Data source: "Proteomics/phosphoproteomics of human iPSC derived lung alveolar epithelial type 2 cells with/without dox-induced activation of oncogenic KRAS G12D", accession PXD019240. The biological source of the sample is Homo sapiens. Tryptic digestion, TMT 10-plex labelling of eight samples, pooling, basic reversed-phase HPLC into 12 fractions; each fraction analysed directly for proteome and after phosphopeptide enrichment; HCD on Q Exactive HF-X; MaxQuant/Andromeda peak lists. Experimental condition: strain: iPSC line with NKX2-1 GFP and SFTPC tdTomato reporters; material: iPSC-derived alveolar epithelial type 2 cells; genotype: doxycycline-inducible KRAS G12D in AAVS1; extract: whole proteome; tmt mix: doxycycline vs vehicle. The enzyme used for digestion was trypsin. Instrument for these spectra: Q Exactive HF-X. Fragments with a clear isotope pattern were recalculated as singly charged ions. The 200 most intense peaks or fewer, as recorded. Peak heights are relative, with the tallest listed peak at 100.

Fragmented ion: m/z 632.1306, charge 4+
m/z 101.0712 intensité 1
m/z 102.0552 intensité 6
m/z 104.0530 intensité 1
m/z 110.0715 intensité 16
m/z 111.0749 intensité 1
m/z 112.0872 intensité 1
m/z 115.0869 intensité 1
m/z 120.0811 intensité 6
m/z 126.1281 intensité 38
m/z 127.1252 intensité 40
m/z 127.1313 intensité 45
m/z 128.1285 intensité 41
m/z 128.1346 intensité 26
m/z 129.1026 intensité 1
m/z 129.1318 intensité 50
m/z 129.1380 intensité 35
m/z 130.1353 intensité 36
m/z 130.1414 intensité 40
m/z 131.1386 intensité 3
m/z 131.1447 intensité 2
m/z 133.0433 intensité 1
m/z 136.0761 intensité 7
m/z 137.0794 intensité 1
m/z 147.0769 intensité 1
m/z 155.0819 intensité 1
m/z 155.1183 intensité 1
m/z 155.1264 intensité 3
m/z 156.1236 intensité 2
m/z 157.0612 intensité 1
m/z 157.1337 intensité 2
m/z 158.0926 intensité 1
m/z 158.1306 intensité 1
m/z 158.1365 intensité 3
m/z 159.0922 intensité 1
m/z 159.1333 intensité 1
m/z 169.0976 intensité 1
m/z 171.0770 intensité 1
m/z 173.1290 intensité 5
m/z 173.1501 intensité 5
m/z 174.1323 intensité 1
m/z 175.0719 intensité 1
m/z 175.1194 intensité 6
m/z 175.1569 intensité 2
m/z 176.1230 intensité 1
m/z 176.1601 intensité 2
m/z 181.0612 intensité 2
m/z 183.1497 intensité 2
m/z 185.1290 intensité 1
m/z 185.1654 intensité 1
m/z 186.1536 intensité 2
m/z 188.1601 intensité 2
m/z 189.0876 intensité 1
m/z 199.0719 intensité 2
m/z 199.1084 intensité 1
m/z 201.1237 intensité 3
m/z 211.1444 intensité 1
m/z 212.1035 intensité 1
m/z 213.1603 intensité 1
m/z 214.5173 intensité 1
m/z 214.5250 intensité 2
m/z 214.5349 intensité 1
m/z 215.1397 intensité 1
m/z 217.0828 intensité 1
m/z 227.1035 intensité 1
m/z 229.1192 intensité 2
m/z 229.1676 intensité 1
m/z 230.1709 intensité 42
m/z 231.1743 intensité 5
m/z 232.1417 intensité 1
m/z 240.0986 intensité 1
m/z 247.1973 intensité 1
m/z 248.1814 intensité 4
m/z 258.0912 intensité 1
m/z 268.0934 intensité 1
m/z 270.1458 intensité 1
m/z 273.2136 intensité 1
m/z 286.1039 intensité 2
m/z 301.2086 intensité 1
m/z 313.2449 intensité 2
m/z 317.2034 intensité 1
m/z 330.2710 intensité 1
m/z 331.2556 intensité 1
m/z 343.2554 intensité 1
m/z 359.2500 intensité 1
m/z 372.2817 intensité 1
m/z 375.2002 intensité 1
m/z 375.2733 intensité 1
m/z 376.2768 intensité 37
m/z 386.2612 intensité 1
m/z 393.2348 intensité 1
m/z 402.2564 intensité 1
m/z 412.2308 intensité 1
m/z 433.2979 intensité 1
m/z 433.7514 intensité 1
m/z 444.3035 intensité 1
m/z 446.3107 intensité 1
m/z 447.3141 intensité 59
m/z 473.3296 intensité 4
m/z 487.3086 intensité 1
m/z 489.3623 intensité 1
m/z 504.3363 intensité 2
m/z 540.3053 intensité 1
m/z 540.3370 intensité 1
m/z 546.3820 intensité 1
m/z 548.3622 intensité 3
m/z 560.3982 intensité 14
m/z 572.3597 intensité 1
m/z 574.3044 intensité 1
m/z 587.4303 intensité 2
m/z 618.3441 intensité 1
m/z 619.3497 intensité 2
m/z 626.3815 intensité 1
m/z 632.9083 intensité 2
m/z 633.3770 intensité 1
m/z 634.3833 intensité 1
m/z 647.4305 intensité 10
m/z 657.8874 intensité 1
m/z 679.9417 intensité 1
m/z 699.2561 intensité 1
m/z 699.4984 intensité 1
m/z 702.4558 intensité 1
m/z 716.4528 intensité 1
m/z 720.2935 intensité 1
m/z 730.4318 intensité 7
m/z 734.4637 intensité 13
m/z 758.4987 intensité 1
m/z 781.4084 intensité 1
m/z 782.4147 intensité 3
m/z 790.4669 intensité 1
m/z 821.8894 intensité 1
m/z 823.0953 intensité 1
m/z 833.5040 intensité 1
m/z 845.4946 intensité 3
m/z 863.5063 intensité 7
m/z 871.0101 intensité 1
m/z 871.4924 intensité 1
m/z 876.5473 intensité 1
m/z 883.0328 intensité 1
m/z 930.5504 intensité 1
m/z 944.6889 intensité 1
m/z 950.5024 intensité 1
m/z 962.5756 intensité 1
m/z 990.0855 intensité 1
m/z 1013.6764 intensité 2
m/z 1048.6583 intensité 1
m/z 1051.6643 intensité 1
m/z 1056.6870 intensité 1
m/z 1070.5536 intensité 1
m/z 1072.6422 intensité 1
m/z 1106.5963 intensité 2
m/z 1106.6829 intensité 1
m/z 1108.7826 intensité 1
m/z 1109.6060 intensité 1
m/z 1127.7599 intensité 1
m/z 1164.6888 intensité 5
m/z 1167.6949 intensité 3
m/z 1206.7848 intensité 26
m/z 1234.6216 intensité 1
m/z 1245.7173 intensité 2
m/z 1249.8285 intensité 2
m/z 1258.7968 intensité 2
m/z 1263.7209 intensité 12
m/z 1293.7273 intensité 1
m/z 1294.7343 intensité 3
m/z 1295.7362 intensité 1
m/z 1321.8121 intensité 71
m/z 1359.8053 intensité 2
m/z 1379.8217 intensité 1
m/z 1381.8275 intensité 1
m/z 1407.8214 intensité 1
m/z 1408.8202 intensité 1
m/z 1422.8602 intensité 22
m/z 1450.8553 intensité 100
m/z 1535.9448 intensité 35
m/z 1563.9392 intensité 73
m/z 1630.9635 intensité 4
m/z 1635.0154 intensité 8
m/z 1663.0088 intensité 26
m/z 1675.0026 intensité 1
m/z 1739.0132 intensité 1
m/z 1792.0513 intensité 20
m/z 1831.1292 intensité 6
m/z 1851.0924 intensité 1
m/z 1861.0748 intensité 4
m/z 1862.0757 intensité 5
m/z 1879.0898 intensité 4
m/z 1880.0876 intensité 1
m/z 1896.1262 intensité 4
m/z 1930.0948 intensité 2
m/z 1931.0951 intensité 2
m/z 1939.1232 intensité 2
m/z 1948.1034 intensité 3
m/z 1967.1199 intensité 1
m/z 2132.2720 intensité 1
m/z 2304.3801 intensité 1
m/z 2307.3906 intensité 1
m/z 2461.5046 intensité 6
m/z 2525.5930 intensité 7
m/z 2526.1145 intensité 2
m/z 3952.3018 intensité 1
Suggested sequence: [TMT6plex]-K[TMT6plex]K[TMT6plex]FDDELVESSLAK[TMT6plex] (confident, 99%)
Modified residues: a TMT 6/10/11-plex tag on the N-terminus, a TMT 6/10/11-plex tag on K1, a TMT 6/10/11-plex tag on K2 and a TMT 6/10/11-plex tag on K14 | Theoretical neutral mass: 2524.4924 Da | Precursor mass error: +0.4 ppm | Bonds covered: 13 of 13 | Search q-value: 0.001 | Measured neutral mass: 2524.493 Da
Marked peaks:
376.2768,y1
447.3141,y2
560.3982,y3
647.4305,y4
734.4637,y5
863.5063,y6
962.5756,y7
587.4303,b1
944.6889,b2
546.3820,b3^2+
1206.7848,b4
1321.8121,b5
1450.8553,b6
1563.9392,b7
1663.0088,b8
1792.0513,b9
1879.0898,b10
359.2500,y1-NH3
716.4528,y5-H2O
845.4946,y6-H2O
782.4147,y12-H2O^2+
1861.0748,b10-H2O
1948.1034,b11-H2O
1422.8602,a6
1535.9448,a7
1635.0154,a8
1851.0924,a10
147.0769,int(SS-CO)
157.0612,int(SS-H2O)
157.1337,int(LA-CO)
173.1290,int(SL-CO)
175.0719,int(SS)
185.1290,int(LA)
185.1654,int(LV-CO)
189.0876,int(ES-CO)
199.0719,int(ES-H2O)
201.1237,int(SL)
213.1603,int(LV)
217.0828,int(ES)
229.1192,int(VE)
102.0552,imm. E
120.0811,imm. F
230.1709,whole tag
126.1281,reporter ion
127.1252,reporter ion
127.1313,reporter ion
128.1285,reporter ion
128.1346,reporter ion
129.1318,reporter ion
129.1380,reporter ion
130.1353,reporter ion
130.1414,reporter ion
131.1386,reporter ion
131.1447,reporter ion
174.1323,int(SL-CO) iso1
231.1743,whole tag iso1
1862.0757,b10-H2O iso1
1880.0876,b10 iso1